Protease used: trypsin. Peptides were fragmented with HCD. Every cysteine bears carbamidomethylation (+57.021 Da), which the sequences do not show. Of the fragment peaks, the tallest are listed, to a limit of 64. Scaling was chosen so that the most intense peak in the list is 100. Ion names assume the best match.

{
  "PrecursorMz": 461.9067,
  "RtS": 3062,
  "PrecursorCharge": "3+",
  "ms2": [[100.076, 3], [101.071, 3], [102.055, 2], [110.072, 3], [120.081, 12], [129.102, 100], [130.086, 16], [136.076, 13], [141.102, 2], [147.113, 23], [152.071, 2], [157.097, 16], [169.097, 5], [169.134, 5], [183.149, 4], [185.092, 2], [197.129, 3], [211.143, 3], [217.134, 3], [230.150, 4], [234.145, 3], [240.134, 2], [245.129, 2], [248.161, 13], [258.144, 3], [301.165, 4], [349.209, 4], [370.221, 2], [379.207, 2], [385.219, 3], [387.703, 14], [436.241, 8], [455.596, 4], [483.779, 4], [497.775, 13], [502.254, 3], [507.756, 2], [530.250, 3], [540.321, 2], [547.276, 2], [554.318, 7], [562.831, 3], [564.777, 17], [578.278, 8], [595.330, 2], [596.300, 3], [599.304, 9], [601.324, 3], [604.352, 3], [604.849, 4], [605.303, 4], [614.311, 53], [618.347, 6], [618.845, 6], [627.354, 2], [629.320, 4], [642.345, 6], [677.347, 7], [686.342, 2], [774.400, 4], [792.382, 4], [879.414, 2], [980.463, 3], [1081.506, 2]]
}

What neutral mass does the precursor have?
Applying (m/z − 1.00728) × 3 yields 1382.698 Da.

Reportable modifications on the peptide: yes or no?
Negative.

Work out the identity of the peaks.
[(147.113, "y1 +K"), (248.161, "y2 +T"), (349.209, "y3 +T"), (436.241, "y4 +S"), (599.304, "y5 +Y"), (507.756, "y8^2 +RCV"), (564.777, "y9^2 +N"), (614.311, "y10^2 +V"), (157.097, "b2 +GV"), (686.342, "b6"), (130.086, "y1-NH3"), (230.150, "y2-H2O"), (605.303, "y10-H2O^2"), (129.102, "a2"), (370.221, "VNR internal"), (530.250, "VNRC internal"), (136.076, "Imm-Y")]

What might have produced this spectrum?
GVVNRCVYSTTK 99%

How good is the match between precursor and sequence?
Error in ppm: +0.5 (calculated m/z 461.9065).

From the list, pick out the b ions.
b2 and b6.